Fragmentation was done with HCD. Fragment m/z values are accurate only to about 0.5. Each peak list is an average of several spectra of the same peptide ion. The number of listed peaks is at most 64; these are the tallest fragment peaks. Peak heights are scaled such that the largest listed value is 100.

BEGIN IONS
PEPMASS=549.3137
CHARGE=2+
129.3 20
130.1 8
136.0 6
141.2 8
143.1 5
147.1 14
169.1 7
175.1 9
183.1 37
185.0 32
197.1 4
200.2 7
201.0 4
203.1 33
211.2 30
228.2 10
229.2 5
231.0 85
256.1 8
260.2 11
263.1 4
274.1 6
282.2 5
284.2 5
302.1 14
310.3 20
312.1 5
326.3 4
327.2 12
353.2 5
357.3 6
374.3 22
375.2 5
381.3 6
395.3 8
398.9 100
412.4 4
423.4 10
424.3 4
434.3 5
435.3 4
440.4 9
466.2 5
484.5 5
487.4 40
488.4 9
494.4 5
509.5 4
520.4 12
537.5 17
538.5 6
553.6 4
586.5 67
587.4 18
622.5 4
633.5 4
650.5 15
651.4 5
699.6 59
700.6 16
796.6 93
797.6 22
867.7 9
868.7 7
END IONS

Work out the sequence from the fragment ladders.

Given a precursor m/z of 549.3137 and a charge of 2+, the neutral mass equals 1096.613 Da.

y series read C-terminus first; origin at water plus a proton (19.018):
y1 147.1: +128.1 = K/Q
y2 260.2: +113.1 = L/I
y3 374.3: +114.1 = N
y4 487.4: +113.1 = L/I
y5 586.5: +99.1 = V
y6 699.6: +113.1 = L/I
y7 796.6: +97.0 = P
y8 867.7: +71.1 = A
What is left from the last y ion to MH+: 229.9 = a gap that may be D + D, or E + T, or M + V (this step gives no order)

With a proton (1.007) as the starting point, the b ladder from the N-terminus reads:
b2 231.0: +230.0 = a gap that may be D + D, or E + T, or M + V (this step gives no order)
b3 302.1: +71.1 = A

Putting the steps together: <230.0>APLVLNL(K/Q). This is not a full sequence. L is written for L/I.

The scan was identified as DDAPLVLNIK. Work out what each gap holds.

230.0 = DD (calculated 230.054)
Total: 1096.613 Da calculated, 1096.613 Da from the precursor.

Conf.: secure, 99%
Matched peaks:
147.1: y1
203.1: a2
231.0: b2
260.2: y2
274.1: a3
284.2: b3-18
302.1: b3
357.3: y3-17
374.3: y3
375.2: y3 M+1
381.3: b4-18
398.9: y7^2+
434.3: y8^2+
487.4: y4
488.4: y4 M+1
586.5: y5
587.4: y5 M+1
699.6: y6
700.6: y6 M+1
796.6: y7
797.6: y7 M+1
867.7: y8